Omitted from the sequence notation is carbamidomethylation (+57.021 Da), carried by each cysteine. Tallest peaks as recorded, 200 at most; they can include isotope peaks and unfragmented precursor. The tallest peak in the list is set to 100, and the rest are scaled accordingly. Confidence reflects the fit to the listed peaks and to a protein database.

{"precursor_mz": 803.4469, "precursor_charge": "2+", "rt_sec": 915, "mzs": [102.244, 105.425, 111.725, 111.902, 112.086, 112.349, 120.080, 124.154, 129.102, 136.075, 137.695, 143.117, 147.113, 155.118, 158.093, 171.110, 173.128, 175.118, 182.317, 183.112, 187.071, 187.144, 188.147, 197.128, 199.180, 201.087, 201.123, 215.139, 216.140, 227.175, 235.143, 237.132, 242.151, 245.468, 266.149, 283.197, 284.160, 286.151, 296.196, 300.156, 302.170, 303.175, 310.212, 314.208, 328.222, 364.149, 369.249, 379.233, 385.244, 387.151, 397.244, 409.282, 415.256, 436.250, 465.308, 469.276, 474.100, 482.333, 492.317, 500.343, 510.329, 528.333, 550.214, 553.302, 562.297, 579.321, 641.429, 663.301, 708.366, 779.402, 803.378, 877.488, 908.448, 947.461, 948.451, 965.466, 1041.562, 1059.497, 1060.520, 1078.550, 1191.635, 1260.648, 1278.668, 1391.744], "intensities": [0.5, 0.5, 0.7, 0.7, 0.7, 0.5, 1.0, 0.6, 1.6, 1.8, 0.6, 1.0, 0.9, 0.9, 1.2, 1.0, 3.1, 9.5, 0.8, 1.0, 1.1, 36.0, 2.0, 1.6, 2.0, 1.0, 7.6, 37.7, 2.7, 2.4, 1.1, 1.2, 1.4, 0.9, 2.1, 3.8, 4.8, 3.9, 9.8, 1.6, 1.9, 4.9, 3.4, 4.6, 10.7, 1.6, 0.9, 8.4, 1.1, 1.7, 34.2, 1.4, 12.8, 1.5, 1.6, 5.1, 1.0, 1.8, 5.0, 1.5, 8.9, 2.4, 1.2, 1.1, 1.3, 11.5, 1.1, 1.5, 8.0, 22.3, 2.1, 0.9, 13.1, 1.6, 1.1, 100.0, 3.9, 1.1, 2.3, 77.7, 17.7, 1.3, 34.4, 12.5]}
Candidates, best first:
1. TLLSILGEAEYIQR (99%)
Mods: none; Theoretical neutral mass: 1604.8774 Da; Share of listed intensity explained: 89%; Bonds covered: 11 of 13; Precursor neutral mass: 1604.879 Da; Order not fixed by the main ion series: T1-L2, Y11-I12
Peaks accounted for: 965.466 -> y8 | 1078.550 -> y9 | 215.139 -> b2 | 187.144 -> a2 | 1278.668 -> y11 | 397.244 -> b4-H2O | 779.402 -> y6 | 1191.635 -> y10 | 908.448 -> y7 | 415.256 -> b4 | 1391.744 -> y12 | 579.321 -> y4 | 328.222 -> b3 | 296.196 -> internal-LLS-H2O | 175.118 -> y1 | 510.329 -> b5-H2O | 708.366 -> y5 | 201.123 -> internal-LS | 303.175 -> y2 | 314.208 -> internal-LLS | 286.151 -> y2-NH3 | 310.212 -> b3-H2O | 173.128 -> internal-LS-CO | 216.140 -> b2+i | 227.175 -> internal-LL | 528.333 -> b5 | 188.147 -> a2+i | 199.180 -> internal-LL-CO | 136.075 -> imm. Y | 387.151 -> internal-GEAE | 364.149 -> internal-AEY | 300.156 -> internal-LGE | 197.128 -> b2-H2O | 947.461 -> y8-H2O | 500.343 -> a5 | 242.151 -> internal-IQ | 1260.648 -> y11-H2O | 562.297 -> y4-NH3 | 158.093 -> y1-NH3 | 641.429 -> b6 | 948.451 -> y8-NH3 | 187.071 -> internal-GE | 143.117 -> internal-LG-CO | 201.087 -> internal-EA | 171.110 -> internal-LG | 183.112 -> internal-LS-H2O | 112.086 -> imm. R-NH3

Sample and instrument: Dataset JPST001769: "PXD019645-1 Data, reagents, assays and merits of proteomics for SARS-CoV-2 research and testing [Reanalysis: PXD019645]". Protease: trypsin. Analysis was carried out on Orbitrap Fusion Lumos.